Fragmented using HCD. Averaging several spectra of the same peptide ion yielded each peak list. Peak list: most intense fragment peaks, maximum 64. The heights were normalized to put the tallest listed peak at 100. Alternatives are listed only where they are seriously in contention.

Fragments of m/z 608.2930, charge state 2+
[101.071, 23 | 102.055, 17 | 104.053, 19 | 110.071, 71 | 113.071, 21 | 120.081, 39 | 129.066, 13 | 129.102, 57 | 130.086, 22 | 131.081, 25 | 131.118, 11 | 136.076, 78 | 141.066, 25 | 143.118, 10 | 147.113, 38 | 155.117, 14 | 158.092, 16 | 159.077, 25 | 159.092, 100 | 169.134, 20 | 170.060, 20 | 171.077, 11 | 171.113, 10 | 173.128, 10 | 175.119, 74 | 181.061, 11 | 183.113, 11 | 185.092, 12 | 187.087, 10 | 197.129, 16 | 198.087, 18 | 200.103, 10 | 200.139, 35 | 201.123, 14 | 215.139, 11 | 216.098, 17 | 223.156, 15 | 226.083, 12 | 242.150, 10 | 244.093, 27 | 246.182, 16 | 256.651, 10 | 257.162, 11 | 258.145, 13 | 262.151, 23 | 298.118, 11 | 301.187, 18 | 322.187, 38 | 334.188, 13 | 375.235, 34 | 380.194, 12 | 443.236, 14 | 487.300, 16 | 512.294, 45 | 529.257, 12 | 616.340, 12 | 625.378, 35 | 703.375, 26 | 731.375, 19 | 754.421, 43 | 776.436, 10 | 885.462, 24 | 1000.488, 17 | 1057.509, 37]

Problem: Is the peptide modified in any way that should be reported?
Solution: Yes, it has deamidation on N4.

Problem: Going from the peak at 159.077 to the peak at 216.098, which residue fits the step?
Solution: The gap amounts to 57.021; the matching residue is glycine (G) at residue mass 57.021.

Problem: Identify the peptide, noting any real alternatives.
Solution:
1. GTGN[Deamidated]MELHLSR | 0.99

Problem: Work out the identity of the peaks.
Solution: y1 +R 175.119, y2 +S 262.151, y3 +L 375.235, y4 +H 512.294, y5 +L 625.378, y6 +E 754.421, y7 +M 885.462, y7^2+ 443.236, y8 +N[Deamidated] 1000.488, y9 +G 1057.509, y9^2+ 529.257, b2 +GT 159.077, b3 +G 216.098, y1-17 158.092, b2-18 141.066, b3-18 198.087, a2 131.081, int(ELH) 380.194, imm(E) 102.055, imm(M) 104.053, imm(H) 110.071

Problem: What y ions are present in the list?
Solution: y1, y2, y3, y4, y5, y6, y7, y8 and y9.

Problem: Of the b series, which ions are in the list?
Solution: b2 and b3.

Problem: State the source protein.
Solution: Transcription termination factor Rho (rho, P0AG30), residues 337 to 347.

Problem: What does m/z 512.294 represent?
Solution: For m/z 512.294, the assignment is y4: the last 4 residues (HLSR), charge 1+.